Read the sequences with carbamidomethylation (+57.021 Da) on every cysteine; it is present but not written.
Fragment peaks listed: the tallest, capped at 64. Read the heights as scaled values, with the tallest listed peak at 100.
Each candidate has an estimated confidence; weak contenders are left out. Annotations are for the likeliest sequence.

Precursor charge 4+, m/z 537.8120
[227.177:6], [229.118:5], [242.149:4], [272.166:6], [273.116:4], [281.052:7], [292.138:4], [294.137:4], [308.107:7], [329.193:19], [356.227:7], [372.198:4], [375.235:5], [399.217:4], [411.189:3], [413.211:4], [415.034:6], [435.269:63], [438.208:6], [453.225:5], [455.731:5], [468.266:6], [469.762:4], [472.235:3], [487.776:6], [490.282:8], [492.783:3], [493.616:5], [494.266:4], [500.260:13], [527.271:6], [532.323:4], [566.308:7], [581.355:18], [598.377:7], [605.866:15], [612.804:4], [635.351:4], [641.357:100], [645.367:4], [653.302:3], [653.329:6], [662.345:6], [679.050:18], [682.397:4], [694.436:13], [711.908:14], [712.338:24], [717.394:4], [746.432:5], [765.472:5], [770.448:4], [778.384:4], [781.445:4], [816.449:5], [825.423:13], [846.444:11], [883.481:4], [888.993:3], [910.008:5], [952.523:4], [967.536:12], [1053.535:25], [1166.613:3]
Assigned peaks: 329.193 y3 +PGR | 598.377 y5 +LR | 435.269 y8^2 +SAL | 492.783 y9^2 +D | 605.866 y11^2 +II | 711.908 y13^2 +PD | 641.357 y18^3 | 679.050 y19^3 +I | 227.177 b2 +II | 468.266 y4-17 | 581.355 y5-17 | 694.436 y6-17 | 765.472 y7-17 | 967.536 y9-17 | 781.445 y14-17^2 | 888.993 y16-17^2 | 952.523 y18-18^2 | 229.118 DI internal | 242.149 IGA internal | 372.198 TNR internal
Likeliest peptide: IIGATNRPDIIDSALLRPGR (confidence 90%)
Modified residues: none | Precursor error: +0.7 ppm | Bonds covered: 8 of 19 | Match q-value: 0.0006 | Neutral mass: 2147.219 Da

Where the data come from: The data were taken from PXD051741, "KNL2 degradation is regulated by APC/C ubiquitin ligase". The sample was taken from Arabidopsis thaliana. Conditions of this sample: extract: IgG bead affinity purification, in-gel tryptic digest. Proteolysis: trypsin. Acquisition was done on maXis.